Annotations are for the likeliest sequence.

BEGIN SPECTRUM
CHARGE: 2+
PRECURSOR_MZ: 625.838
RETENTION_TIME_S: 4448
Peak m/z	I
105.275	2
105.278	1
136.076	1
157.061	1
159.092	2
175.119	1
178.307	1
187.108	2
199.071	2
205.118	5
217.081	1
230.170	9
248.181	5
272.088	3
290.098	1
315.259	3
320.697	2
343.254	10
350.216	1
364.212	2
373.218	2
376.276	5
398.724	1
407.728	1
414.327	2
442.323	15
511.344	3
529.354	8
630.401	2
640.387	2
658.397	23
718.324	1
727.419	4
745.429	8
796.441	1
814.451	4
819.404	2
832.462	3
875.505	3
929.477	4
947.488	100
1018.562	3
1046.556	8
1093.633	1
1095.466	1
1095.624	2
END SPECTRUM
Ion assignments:
205.118 y2
343.254 b1
442.323 b2
529.354 b3
658.397 b4
745.429 b5
832.462 b6
947.488 b7
1046.556 b8
187.108 y2-18
511.344 b3-18
640.387 b4-18
727.419 b5-18
814.451 b6-18
929.477 b7-18
315.259 a1
414.327 a2
630.401 a4
1018.562 a8
199.071 int(SE-18)
217.081 int(SE)
272.088 int(SSD-18)
290.098 int(SSD)
230.170 intact tag
Candidates, best first:
1. (+229.16)-LVSESSDVVS: very strong, 99%
Modified residues: a TMT 6/10/11-plex tag on the N-terminus | Elemental formula: C50[13C]4H92N11[15N]O21 | Calculated monoisotopic mass: 1249.6605 Da | Intensity explained: 84% | Cleavages seen: 8 of 9 | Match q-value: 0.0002 | Species: Mus musculus | Measured neutral mass: 1249.661 Da

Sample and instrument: The sample derives from Mus musculus. The sample: material: jejunal tissue. The protease here was trypsin. The peptide ions were fragmented by HCD; the mass spectrometer was Orbitrap Fusion Lumos.